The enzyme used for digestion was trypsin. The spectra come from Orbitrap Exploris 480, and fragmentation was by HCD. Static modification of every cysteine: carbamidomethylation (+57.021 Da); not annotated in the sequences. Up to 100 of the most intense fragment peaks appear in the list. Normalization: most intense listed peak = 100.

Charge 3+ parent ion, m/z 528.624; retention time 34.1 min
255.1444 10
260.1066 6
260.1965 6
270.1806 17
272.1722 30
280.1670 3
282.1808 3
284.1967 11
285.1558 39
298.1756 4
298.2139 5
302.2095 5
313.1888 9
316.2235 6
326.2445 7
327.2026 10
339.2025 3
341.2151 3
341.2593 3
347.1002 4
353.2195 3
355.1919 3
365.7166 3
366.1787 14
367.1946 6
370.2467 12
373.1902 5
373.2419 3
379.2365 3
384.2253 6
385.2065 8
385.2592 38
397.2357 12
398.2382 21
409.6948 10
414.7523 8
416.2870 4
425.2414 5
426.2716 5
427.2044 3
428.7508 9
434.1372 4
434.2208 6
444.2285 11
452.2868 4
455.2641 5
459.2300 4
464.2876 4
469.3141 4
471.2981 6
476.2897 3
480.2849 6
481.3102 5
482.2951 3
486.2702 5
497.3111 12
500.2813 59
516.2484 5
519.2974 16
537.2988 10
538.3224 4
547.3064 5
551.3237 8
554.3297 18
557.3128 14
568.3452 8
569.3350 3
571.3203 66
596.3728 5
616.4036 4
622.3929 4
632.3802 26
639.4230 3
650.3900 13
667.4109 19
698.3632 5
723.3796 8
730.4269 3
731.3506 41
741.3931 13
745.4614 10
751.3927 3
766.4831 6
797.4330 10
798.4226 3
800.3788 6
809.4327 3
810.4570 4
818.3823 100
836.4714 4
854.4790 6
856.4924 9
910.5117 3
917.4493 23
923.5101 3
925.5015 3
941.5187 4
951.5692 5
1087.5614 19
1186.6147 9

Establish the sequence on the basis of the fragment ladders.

Precursor: m/z 528.624; charge: 3+; neutral mass: 1582.850 Da.

The y series is read from the C-terminus and starts from water plus a proton (19.018):
y2 272.1722: +253.1544 = possibly P + R
y3 385.2592: +113.0870 = L/I
y4 500.2813: +115.0221 = D
y5 571.3203: +71.0390 = A
y6 731.3506: +160.0303 = C(+57.02)
y7 818.3823: +87.0317 = S
y8 917.4493: +99.0670 = V
y10 1087.5614: +170.1121 = possibly A + V, or G + L/I
y11 1186.6147: +99.0533 = V
From the last y ion to the intact peptide (MH+): 397.24 = a gap, left open

b ladder, starting at 1.007 for a proton, read from the N-terminus:
b ion 285.1558: +284.1485 = possibly Q + R
b ion 398.2382: +113.0824 = L/I
b ion 497.3111: +99.0729 = V
b ion 554.3297: +57.0186 = G
b ion 667.4109: +113.0812 = L/I
b ion 766.4831: +99.0722 = V

These steps get as far as <gap 284.1485>LVGLVSCADL<gap 253.1544>, leaving the gaps open. Each L may be isoleucine.

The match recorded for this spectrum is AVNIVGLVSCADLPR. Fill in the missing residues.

284.1485 = AVN (calculated 284.148)
253.1544 = PR (calculated 253.154)
Calculated mass 1582.850 Da; observed 1582.850 Da.

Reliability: very high, 99%
Peaks accounted for:
255.1444,y2-NH3
270.1806,IVG internal
272.1722,y2
285.1558,b3
327.2026,VNI internal
347.1002,CAD internal
366.1787,y6^2
370.2467,a4
384.2253,NIVG internal
385.2592,y3
398.2382,b4
409.6948,y7^2
426.2716,VNIV internal
434.1372,SCAD internal
459.2300,y8^2
469.3141,a5
480.2849,b5-NH3
497.3111,b5
500.2813,y4
537.2988,b6-NH3
554.3297,b6
571.3203,y5
639.4230,a7
650.3900,b7-NH3
667.4109,b7
731.3506,y6
766.4831,b8
800.3788,y7-H2O
818.3823,y7
917.4493,y8
1087.5614,y10
1186.6147,y11